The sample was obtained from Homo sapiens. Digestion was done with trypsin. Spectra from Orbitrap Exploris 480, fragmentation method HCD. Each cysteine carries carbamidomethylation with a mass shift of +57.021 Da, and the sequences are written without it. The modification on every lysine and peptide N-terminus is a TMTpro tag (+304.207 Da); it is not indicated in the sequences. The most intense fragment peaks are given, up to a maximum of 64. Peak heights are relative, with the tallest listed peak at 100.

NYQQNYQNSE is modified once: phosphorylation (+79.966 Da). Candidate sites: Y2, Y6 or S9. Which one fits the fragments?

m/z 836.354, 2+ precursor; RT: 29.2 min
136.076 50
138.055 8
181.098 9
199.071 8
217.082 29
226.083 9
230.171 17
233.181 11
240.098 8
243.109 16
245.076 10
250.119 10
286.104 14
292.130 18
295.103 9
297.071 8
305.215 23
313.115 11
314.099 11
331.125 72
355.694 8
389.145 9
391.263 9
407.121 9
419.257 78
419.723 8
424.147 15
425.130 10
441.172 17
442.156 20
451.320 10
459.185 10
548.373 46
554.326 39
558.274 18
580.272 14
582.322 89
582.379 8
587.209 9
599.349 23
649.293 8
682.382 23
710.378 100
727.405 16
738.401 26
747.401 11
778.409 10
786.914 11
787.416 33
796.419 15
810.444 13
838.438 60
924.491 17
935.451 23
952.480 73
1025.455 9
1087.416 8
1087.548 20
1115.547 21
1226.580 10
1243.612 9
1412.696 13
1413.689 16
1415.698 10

The residue carrying it is S9: NYQQNYQNS(+79.97)E. Supporting ion data: b6 at 1115.547 and b7 at 1243.612. Fit: S9, not Y6. S9 accounts for b2 at 582.322, b3 at 710.378 and b5 at 952.480, which Y2 cannot do.

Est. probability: 99%
Peak annotations: 136.076 [Y immonium], 217.082 [y2-H3PO4], 243.109 [int(QN)], 292.130 [int(YQ)], 305.215 [cleaved tag], 331.125 [y3-H3PO4], 391.263 [a1], 419.257 [b1], 459.185 [y4-H3PO4], 554.326 [a2], 582.322 [b2], 682.382 [a3], 710.378 [b3], 810.444 [a4], 838.438 [b4], 924.491 [a5], 935.451 [b5-NH3], 952.480 [b5], 1087.548 [a6], 1115.547 [b6], 1226.580 [b7-NH3], 1243.612 [b7]